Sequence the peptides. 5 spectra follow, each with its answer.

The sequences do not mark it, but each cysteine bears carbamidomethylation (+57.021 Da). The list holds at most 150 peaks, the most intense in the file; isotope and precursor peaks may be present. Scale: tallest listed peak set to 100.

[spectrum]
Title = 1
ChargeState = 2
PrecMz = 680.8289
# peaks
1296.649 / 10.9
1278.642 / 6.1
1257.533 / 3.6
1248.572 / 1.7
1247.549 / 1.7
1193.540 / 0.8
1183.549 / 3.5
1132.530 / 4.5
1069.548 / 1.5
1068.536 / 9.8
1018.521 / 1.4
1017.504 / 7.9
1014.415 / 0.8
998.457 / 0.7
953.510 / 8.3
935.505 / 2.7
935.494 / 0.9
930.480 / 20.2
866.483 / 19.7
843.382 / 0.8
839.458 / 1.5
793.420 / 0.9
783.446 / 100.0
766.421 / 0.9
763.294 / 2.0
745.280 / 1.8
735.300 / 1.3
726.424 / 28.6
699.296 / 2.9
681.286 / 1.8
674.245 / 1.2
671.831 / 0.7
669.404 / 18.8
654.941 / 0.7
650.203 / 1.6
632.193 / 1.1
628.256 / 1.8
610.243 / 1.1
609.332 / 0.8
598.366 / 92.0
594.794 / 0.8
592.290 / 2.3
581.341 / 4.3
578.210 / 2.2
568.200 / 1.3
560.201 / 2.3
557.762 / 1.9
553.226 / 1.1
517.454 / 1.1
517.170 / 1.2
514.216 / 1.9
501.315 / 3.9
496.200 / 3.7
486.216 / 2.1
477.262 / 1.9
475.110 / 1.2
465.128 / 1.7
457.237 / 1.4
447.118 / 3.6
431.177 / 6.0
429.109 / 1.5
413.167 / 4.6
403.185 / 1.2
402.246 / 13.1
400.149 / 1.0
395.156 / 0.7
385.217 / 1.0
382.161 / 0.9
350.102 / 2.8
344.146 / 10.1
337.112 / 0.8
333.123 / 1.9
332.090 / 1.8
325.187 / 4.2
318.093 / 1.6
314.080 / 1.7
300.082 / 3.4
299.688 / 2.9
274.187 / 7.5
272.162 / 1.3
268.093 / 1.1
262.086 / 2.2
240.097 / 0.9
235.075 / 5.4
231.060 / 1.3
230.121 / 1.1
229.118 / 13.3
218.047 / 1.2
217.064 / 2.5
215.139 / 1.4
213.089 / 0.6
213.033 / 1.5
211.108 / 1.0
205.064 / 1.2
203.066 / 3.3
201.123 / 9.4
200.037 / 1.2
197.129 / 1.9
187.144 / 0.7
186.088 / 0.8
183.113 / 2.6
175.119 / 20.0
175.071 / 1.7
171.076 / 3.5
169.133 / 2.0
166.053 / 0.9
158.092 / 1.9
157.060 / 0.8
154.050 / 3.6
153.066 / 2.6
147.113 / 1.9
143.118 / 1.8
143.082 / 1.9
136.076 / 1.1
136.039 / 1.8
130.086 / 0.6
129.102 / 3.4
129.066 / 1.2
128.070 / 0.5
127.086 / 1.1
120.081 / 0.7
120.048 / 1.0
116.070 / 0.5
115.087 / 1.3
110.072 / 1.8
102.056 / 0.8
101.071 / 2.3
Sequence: LDDSM[+15.9949]GGAPVQVR
Certainty: high
Alternative assignments: n/a
Modified residues: oxidation on M5; Elemental formula: C55H93N17O21S; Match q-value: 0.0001; Measured neutral mass: 1359.643 Da; Residues whose order the peaks leave open: L1-D2
Peaks accounted for:
* 175.119 = y1
* 274.187 = y2
* 402.246 = y3
* 501.315 = y4
* 598.366 = y5
* 669.404 = y6
* 726.424 = y7
* 783.446 = y8
* 930.480 = y9
* 1017.504 = y10
* 1132.530 = y11
* 229.118 = b2
* 344.146 = b3
* 431.177 = b4
* 578.210 = b5
* 763.294 = b8
* 158.092 = y1-NH3
* 385.217 = y3-NH3
* 581.341 = y5-NH3
* 766.421 = y8-NH3
* 866.483 = y9-CH4SO
* 953.510 = y10-CH4SO
* 1068.536 = y11-CH4SO
* 211.108 = b2-H2O
* 413.167 = b4-H2O
* 514.216 = b5-CH4SO
* 560.201 = b5-H2O
* 628.256 = b7-CH4SO
* 674.245 = b7-H2O
* 699.296 = b8-CH4SO
* 745.280 = b8-H2O
* 201.123 = a2
* 735.300 = a8
* 671.831 = precursor-H2O 2+
* 129.066 = internal GA
* 169.133 = internal PV-CO
* 175.071 = internal DS-CO
* 186.088 = internal GGA
* 197.129 = internal PV
* 203.066 = internal DS
* 205.064 = internal M[+15.9949]G
* 217.064 = internal SM[+15.9949]-H2O
* 231.060 = internal DD
* 235.075 = internal SM[+15.9949]
* 262.086 = internal M[+15.9949]GG
* 300.082 = internal DDS-H2O
* 318.093 = internal DDS
* 325.187 = internal PVQ
* 332.090 = internal DSM[+15.9949]-H2O
* 333.123 = internal M[+15.9949]GGA
* 350.102 = internal DSM[+15.9949]
* 465.128 = internal DDSM[+15.9949]
* 101.071 = Q immonium
* 230.121 = b2 isotope
* 1069.548 = y11-CH4SO isotope

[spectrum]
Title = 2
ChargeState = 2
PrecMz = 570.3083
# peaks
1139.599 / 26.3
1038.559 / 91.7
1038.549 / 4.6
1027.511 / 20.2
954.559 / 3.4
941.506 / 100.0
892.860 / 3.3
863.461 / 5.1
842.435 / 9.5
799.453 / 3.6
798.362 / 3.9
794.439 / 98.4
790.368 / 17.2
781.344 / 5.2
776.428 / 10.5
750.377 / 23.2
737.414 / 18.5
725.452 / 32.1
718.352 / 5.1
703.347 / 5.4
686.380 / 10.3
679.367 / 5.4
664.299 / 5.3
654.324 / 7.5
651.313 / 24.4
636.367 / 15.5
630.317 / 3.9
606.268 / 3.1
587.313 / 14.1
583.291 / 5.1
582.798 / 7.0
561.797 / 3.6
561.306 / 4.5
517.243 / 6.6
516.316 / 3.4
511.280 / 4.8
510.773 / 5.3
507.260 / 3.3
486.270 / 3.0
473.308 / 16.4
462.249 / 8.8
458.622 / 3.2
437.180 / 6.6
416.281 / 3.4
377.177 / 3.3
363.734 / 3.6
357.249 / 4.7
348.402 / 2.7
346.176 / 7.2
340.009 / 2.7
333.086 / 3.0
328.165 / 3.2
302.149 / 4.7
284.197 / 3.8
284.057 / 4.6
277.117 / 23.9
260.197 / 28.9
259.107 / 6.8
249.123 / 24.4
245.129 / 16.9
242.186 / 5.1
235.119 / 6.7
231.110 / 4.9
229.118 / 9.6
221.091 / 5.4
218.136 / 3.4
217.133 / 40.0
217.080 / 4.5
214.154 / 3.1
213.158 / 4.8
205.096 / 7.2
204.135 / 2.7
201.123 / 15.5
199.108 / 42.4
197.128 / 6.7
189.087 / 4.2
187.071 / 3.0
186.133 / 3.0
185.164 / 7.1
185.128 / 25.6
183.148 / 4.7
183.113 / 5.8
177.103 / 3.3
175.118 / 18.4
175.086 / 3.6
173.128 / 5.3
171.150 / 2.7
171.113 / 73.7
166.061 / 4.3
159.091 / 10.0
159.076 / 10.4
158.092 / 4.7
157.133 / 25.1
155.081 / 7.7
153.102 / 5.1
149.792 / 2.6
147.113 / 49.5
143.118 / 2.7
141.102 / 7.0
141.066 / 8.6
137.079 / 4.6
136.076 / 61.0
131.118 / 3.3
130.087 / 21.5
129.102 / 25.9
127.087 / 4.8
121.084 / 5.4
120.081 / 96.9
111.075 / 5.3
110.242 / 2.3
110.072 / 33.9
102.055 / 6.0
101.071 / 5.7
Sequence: TPFGTYGGVLK
Certainty: high
Alternative assignments: n/a
Modified residues: none; Elemental formula: C54H82N12O15; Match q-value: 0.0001; Measured neutral mass: 1138.602 Da; Residues whose order the peaks leave open: none
Peaks accounted for:
* 147.113 = y1
* 260.197 = y2
* 416.281 = y4
* 473.308 = y5
* 636.367 = y6
* 737.414 = y7
* 794.439 = y8
* 941.506 = y9
* 1038.559 = y10
* 199.108 = b2
* 346.176 = b3
* 781.344 = b8
* 129.102 = y1-H2O
* 130.087 = y1-NH3
* 242.186 = y2-H2O
* 776.428 = y8-H2O
* 462.249 = y9-H2O 2+
* 510.773 = y10-H2O 2+
* 328.165 = b3-H2O
* 171.113 = a2
* 561.306 = precursor-H2O 2+
* 561.797 = precursor-NH3 2+
* 1139.599 = precursor
* 141.066 = internal GT-H2O
* 159.076 = internal GT
* 177.103 = internal FG-CO
* 185.164 = internal VL-CO
* 205.096 = internal FG
* 213.158 = internal VL
* 217.133 = internal PF-CO
* 221.091 = internal YG
* 245.129 = internal PF
* 302.149 = internal PFG
* 120.081 = F immonium
* 136.076 = Y immonium
* 121.084 = F immonium isotope
* 137.079 = Y immonium isotope
* 218.136 = internal PF-CO isotope

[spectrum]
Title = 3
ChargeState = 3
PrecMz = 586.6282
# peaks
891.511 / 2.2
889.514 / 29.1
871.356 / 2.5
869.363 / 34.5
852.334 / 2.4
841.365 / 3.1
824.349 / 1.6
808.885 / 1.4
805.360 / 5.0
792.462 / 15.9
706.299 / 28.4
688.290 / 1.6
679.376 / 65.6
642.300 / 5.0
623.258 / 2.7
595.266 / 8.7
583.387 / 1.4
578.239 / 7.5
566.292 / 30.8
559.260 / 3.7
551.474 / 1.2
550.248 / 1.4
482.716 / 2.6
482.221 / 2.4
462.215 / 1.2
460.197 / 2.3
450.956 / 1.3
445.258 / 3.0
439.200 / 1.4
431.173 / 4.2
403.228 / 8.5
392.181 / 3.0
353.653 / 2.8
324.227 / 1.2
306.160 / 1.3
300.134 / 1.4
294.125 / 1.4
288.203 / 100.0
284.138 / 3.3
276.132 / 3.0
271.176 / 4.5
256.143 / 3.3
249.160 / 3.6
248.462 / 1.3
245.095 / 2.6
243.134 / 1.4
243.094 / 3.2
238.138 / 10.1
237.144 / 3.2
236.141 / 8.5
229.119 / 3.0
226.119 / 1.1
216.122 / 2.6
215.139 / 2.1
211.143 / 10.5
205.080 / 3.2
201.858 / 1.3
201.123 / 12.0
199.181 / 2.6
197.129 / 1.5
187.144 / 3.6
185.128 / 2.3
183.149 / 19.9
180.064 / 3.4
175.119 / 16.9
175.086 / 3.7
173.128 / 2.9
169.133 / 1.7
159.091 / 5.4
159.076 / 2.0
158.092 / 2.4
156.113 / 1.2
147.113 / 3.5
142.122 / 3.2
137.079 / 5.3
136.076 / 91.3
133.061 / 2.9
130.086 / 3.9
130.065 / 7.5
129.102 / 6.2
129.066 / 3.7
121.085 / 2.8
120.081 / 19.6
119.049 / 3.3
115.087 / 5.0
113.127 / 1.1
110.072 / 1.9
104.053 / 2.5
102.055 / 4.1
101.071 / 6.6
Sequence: M[+15.9949]PWFQYPIIYDIR
Certainty: high
Alternative assignments: n/a
Modified residues: oxidation on M1; Elemental formula: C86H120N18O20S; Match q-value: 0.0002; Measured neutral mass: 1756.863 Da; Residues whose order the peaks leave open: M1-P2
Peaks accounted for:
* 175.119 = y1
* 288.203 = y2
* 403.228 = y3
* 566.292 = y4
* 679.376 = y5
* 792.462 = y6
* 889.514 = y7
* 445.258 = y7 2+
* 245.095 = b2
* 431.173 = b3
* 578.239 = b4
* 706.299 = b5
* 869.363 = b6
* 158.092 = y1-NH3
* 271.176 = y2-NH3
* 642.300 = b5-CH4SO
* 688.290 = b5-H2O
* 805.360 = b6-CH4SO
* 852.334 = b6-NH3
* 550.248 = a4
* 841.365 = a6
* 183.149 = internal PI-CO
* 201.123 = internal DI-CO
* 211.143 = internal PI
* 229.119 = internal DI
* 256.143 = internal PW-CO
* 276.132 = internal FQ
* 284.138 = internal PW
* 324.227 = internal PII
* 392.181 = internal IYD
* 439.200 = internal FQY
* 462.215 = internal WFQ
* 101.071 = Q immonium
* 104.053 = M immonium
* 120.081 = F immonium
* 136.076 = Y immonium
* 159.091 = W immonium
* 121.085 = F immonium isotope
* 137.079 = Y immonium isotope

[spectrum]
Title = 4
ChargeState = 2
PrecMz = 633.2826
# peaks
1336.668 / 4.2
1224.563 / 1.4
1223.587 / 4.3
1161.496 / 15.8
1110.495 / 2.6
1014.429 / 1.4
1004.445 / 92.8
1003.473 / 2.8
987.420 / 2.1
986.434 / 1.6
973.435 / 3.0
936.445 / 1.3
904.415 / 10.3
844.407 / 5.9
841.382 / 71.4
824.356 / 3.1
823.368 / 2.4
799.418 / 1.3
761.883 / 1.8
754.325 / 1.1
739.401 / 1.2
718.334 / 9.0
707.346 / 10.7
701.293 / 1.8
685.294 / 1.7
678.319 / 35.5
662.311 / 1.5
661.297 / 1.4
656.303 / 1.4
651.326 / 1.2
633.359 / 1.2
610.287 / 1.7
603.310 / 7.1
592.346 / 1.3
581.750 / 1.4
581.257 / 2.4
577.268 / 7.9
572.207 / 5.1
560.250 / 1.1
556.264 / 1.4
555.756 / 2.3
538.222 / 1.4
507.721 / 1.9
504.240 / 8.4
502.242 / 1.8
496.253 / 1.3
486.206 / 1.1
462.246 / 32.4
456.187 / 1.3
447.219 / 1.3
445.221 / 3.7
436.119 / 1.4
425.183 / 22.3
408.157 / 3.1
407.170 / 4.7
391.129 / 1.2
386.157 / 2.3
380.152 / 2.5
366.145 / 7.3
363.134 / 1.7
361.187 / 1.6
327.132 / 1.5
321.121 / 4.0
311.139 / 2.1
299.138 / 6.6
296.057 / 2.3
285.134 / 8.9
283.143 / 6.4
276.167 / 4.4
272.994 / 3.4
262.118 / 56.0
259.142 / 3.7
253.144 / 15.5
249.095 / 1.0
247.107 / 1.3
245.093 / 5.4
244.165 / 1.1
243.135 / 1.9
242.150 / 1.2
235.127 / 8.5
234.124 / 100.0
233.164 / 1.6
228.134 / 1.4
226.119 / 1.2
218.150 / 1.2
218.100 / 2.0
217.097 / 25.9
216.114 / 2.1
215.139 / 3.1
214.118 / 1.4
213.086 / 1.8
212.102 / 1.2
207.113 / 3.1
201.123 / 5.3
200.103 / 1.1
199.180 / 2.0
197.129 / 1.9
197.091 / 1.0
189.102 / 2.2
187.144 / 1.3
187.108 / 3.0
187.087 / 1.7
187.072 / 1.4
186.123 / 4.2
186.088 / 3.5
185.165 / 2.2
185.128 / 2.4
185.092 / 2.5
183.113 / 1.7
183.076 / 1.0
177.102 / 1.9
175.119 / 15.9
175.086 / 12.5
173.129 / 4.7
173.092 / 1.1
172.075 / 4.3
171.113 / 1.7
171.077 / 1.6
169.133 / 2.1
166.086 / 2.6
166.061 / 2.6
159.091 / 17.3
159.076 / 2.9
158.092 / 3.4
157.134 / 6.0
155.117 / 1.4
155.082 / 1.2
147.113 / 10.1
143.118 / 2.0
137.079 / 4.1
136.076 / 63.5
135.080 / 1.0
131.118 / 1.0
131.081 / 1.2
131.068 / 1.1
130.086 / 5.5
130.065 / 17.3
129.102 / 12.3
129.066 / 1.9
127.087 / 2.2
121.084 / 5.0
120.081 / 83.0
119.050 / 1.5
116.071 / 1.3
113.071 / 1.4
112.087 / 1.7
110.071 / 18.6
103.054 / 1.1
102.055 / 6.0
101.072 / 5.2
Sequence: NFYYTDWTR
Certainty: high
Alternative assignments: n/a
Modified residues: none; Elemental formula: C60H76N14O17; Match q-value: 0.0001; Measured neutral mass: 1264.551 Da; Residues whose order the peaks leave open: N1-F2
Peaks accounted for:
* 175.119 = y1
* 276.167 = y2
* 462.246 = y3
* 577.268 = y4
* 678.319 = y5
* 841.382 = y6
* 1004.445 = y7
* 262.118 = b2
* 425.183 = b3
* 158.092 = y1-NH3
* 259.142 = y2-NH3
* 445.221 = y3-NH3
* 560.250 = y4-NH3
* 661.297 = y5-NH3
* 823.368 = y6-H2O
* 824.356 = y6-NH3
* 986.434 = y7-H2O
* 987.420 = y7-NH3
* 245.093 = b2-NH3
* 407.170 = b3-H2O
* 408.157 = b3-NH3
* 234.124 = a2
* 283.143 = internal FY-CO
* 299.138 = internal YY-CO
* 311.139 = internal FY
* 327.132 = internal YY
* 112.087 = R-NH3 immonium
* 120.081 = F immonium
* 136.076 = Y immonium
* 159.091 = W immonium
* 121.084 = F immonium isotope
* 137.079 = Y immonium isotope
* 235.127 = a2 isotope

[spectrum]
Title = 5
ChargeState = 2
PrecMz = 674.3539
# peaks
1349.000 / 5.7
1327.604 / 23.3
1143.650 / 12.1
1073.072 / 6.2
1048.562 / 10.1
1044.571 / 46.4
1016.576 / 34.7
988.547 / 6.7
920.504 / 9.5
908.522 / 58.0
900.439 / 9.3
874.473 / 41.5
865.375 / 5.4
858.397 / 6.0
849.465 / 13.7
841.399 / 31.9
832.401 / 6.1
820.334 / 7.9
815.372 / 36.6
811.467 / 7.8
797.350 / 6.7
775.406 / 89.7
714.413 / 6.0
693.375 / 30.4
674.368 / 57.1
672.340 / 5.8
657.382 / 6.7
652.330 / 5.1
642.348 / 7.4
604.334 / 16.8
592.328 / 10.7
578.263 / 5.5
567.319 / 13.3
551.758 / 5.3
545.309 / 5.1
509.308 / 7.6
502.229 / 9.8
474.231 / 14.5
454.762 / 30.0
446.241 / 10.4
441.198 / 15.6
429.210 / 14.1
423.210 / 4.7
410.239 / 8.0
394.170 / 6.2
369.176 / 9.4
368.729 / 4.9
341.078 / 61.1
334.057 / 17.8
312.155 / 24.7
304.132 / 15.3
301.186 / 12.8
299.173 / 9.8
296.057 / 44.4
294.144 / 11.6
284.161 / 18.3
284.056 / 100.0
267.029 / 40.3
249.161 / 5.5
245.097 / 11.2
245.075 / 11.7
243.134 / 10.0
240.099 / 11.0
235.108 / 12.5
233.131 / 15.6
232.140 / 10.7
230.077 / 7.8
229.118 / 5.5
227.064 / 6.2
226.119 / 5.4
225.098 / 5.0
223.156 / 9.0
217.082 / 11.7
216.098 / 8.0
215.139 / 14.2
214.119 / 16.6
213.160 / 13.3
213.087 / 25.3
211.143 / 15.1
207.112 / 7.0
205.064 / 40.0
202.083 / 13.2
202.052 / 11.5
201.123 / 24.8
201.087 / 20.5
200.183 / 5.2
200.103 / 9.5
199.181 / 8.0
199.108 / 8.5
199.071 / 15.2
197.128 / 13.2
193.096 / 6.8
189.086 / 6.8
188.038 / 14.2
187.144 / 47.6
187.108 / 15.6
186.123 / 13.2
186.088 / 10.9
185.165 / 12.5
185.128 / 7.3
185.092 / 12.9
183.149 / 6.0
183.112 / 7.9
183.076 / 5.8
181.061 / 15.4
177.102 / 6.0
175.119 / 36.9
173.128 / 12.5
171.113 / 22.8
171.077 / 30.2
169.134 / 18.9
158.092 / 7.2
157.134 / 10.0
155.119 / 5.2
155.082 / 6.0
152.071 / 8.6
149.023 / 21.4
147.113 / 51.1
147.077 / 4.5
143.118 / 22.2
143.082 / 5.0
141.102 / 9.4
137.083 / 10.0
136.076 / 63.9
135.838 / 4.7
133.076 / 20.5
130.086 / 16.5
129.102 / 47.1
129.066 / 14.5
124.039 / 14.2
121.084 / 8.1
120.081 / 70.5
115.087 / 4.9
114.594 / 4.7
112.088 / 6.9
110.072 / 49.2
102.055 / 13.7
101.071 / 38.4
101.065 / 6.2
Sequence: GM[+15.9949]VGLVTGGASGLGR
Certainty: fairly high
Alternative assignments: n/a
Modified residues: oxidation on M2; Elemental formula: C55H98N18O19S; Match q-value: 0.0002; Measured neutral mass: 1346.693 Da; Residues whose order the peaks leave open: G1-M2, G4-L5, T7-L13
Peaks accounted for:
* 175.119 = y1
* 232.140 = y2
* 775.406 = y9
* 874.473 = y10
* 1044.571 = y12
* 1143.650 = y13
* 205.064 = b2
* 304.132 = b3
* 158.092 = y1-NH3
* 410.239 = b5-CH4SO
* 509.308 = b6-CH4SO
* 112.088 = R-NH3 immonium

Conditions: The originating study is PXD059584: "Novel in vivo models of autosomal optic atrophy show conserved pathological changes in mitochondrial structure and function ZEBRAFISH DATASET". The analysed material came from Danio rerio. Cleaved with trypsin. Instrument = Q Exactive. Fragments with a clear isotope pattern were recalculated as singly charged ions.